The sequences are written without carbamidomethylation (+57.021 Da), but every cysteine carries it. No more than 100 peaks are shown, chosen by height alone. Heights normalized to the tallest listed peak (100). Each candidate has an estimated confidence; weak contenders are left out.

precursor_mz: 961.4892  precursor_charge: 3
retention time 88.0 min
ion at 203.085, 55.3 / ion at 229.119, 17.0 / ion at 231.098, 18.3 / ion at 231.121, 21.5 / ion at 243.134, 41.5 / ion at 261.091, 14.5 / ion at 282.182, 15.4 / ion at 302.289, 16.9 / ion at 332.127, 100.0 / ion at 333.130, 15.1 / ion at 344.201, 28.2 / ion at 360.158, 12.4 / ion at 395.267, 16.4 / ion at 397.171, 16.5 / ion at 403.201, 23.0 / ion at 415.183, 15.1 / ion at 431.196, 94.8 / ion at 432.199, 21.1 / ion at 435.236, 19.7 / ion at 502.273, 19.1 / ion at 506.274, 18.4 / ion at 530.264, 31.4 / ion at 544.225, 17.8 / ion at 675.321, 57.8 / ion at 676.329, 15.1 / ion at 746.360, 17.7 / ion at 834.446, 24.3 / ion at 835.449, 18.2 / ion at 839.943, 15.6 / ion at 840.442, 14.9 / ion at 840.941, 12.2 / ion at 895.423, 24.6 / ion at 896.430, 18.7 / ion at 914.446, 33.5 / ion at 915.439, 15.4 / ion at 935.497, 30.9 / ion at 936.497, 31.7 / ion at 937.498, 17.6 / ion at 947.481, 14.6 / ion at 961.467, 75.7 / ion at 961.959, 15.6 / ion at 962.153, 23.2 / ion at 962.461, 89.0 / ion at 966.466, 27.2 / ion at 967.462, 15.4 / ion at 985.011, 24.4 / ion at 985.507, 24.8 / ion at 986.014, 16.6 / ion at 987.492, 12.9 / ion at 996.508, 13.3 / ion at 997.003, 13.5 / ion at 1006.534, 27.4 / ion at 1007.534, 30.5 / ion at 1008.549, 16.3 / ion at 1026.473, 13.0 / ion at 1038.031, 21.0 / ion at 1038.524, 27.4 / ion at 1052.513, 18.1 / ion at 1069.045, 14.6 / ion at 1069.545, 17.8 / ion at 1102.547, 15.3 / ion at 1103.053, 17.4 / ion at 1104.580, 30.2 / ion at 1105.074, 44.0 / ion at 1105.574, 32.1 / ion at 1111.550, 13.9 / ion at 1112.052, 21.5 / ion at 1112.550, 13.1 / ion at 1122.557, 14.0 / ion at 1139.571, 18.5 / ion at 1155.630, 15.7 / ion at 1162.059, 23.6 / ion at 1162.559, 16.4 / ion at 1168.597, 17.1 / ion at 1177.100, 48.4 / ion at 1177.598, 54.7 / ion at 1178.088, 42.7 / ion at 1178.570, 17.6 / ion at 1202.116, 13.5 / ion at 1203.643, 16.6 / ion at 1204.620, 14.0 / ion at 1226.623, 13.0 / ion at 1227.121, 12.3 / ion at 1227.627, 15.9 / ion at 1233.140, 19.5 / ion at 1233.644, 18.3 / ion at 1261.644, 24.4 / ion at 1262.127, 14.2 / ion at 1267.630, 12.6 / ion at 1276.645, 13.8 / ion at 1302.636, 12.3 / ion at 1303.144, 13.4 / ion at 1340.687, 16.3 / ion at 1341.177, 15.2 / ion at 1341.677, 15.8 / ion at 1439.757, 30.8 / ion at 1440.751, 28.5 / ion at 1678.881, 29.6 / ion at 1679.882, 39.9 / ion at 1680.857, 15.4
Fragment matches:
* 675.321 = y6
* 746.360 = y7 +A
* 914.446 = y9 +PA
* 1122.557 = y11 +HA
* 1177.100 = y22++
* 1226.623 = y23++ +V
* 1340.687 = y25++ +EV
* 203.085 = b2 +AM
* 332.127 = b3 +E
* 431.196 = b4 +V
* 530.264 = b5 +V
* 985.011 = b18++
* 1069.045 = b20++ +PA
* 1104.580 = b21++ +A
* 243.134 = y2-H2O
* 1168.597 = y22-NH3++
* 1302.636 = b25-H2O++
* 403.201 = a4
* 502.273 = a5
* 282.182 = int. PLA
* 360.158 = int. MEV
* 395.267 = int. PLAL
* 415.183 = int. PSET
* 544.225 = int. PSETE
* 333.130 = b3 M+1
* 432.199 = b4 M+1
* 676.329 = y6 M+1
* 985.507 = b18++ M+1
* 986.014 = b18++ M+2
* 1069.545 = b20++ M+1
* 1105.074 = b21++ M+1
* 1105.574 = b21++ M+2
* 1177.598 = y22++ M+1
* 1227.121 = y23++ M+1
* 1227.627 = y23++ M+2
* 1303.144 = b25-H2O++ M+1
* 1341.177 = y25++ M+1
* 1341.677 = y25++ M+2
Possible peptides:
1) AMEVVPLALLKEYSSEHAPAAPSETEL 90%
Modifications: none; Formula: C128H204N30O43S; Monoisotopic mass: 2881.4419 Da; Share of listed intensity explained: 44%; Protein: DUF2237 domain-containing protein (Esi_0331_0031, D7FXT4)
Likely co-fragmented peptide: VMLM(+15.99)PEDKPETDLIMIATGTGIAPYR, 3+, precursor 960.15. Ions: b3 344.201, y3 435.236, y4 506.274, y8 834.446, y9 935.497, y10 1006.534

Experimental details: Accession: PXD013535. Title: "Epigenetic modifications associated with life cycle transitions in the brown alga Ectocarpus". The analysed material came from Ectocarpus siliculosus. Conditions of this sample: strain: Ec32; material: histones from isolated nuclei; extract: acid-extracted histones, SDS-PAGE gel band, protease digest. Digested with trypsin. MS instrument: Q Exactive HF-X | fragmentation: HCD.